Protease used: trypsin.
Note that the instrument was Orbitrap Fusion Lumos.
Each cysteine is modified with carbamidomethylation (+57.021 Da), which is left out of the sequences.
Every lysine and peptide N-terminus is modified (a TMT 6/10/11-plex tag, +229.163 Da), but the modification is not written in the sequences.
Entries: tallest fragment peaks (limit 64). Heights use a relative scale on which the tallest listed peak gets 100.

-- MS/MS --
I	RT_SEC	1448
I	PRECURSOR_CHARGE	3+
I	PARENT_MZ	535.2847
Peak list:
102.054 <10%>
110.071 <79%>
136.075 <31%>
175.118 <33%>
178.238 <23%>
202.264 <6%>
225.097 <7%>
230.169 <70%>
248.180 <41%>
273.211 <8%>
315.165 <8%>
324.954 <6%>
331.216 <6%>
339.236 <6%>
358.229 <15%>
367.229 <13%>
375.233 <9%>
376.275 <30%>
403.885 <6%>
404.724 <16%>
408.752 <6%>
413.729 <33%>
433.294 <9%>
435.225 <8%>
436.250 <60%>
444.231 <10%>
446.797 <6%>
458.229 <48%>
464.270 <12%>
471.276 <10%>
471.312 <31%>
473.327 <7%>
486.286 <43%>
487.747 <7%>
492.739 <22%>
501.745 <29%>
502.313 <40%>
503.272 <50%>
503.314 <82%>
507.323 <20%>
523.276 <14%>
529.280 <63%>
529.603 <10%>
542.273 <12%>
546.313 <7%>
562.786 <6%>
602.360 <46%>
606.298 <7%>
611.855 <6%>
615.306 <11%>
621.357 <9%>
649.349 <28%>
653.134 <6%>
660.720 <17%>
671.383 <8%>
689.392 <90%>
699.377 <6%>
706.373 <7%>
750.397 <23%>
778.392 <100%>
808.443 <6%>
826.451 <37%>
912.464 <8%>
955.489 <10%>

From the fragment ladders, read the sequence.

Converting the precursor at m/z 535.2847 (3+) to neutral mass gives 1602.832 Da.

The y ladder begins at 19.018 (water plus a proton) and is read from the C-terminus:
y1 175.118: +156.100 = R
y3 375.233: +200.115 = tentatively L/I + S, or T + V, order unknown
y5 602.360: +227.127 = tentatively A + R, or L/I + N, or Q + V, order unknown
y6 689.392: +87.032 = S
y7 826.451: +137.059 = H
y8 955.489: +129.038 = E
The whole peptide (MH+) lies 648.35 above the last y ion, matching a gap, left open

From the N-terminus, the b series, with one proton (1.007) as its origin:
b1 358.229: +357.222 = Q with the terminal +229.16
b2 486.286: +128.057 = Q
b3 649.349: +163.063 = Y
b4 778.392: +129.043 = E

Reading, N- to C-terminus: QQYEHS[227.127 Da][200.115 Da]R (unresolved stretches are given as masses).

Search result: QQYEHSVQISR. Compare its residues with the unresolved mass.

Gap 227.127 -> VQ (227.127)
Gap 200.115 -> IS (200.116)
Total: 1602.832 Da calculated, 1602.832 Da from the precursor.

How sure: 0.99
Peaks accounted for: 102.054 = Imm-E | 110.071 = Imm-H | 136.075 = Imm-Y | 175.118 = y1 | 225.097 = int(HS) | 230.169 = cleaved tag | 315.165 = int(SVQ) | 358.229 = b1 | 375.233 = y3 | 404.724 = y7-H2O²⁺ | 413.729 = y7²⁺ | 458.229 = b5²⁺ | 486.286 = b2 | 492.739 = b6-H2O²⁺ | 501.745 = b6²⁺ | 529.280 = parent-H2O³⁺ | 529.603 = parent-NH3³⁺ | 542.273 = b7-H2O²⁺ | 602.360 = y5 | 606.298 = b8-H2O²⁺ | 615.306 = b8²⁺ | 621.357 = a3 | 649.349 = b3 | 671.383 = y6-H2O | 689.392 = y6 | 750.397 = a4 | 778.392 = b4 | 808.443 = y7-H2O | 826.451 = y7 | 955.489 = y8